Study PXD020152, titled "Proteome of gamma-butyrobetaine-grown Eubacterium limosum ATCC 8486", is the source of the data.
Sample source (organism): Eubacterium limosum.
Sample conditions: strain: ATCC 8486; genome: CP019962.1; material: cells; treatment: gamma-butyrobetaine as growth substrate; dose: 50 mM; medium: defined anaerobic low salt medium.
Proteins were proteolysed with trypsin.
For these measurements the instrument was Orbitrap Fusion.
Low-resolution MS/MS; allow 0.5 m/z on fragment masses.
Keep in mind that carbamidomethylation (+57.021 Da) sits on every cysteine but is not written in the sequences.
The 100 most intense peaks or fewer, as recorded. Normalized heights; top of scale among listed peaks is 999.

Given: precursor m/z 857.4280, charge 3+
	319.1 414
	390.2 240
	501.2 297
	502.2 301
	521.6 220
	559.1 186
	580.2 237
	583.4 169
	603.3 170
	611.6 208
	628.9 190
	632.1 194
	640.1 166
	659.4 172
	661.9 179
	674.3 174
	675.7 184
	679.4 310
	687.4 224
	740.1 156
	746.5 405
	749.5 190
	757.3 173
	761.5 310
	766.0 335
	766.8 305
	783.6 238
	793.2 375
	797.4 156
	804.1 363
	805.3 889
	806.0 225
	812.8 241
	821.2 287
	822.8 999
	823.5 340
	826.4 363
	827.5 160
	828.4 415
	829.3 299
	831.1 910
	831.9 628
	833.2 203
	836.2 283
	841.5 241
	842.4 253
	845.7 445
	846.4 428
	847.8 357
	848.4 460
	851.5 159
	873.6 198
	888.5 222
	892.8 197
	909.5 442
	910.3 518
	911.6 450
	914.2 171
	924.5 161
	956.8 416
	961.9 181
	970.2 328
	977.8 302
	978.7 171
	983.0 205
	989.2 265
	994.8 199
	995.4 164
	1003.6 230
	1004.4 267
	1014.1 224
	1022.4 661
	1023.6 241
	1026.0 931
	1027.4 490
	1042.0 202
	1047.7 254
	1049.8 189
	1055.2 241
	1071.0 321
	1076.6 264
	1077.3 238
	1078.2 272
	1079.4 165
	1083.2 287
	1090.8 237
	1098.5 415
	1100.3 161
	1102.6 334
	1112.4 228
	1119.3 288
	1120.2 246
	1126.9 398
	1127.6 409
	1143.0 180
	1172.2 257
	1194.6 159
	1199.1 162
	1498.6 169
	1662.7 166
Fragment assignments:
y3 +GDK 319.1
y4 +A 390.2
y7 +DQL 746.5
y8 +Y 909.5
y9 +L 1022.4
y11 +TA 1194.6
y12++ +Q 661.9
y15++ +TGL 797.4
y17++ +ID 911.6
b7 749.5
b21++ 1126.9
b15-H2O++ 766.0
y20++ or y10-NH3 1076.6
p-H2O+++ 851.5
y9 M+1 1023.6
Best candidate: GFDVQTTIDTGLQTALYDQLAGDK (near certain)
Molecular formula: C112H176N28O41
Theoretical neutral mass: 2569.2548 Da
Backbone bonds with an ion: 9 of 23
Order not shown by the fragments: G1-T7, I8-D9, T10-L12, T14-A15, D18-L20, G22-K24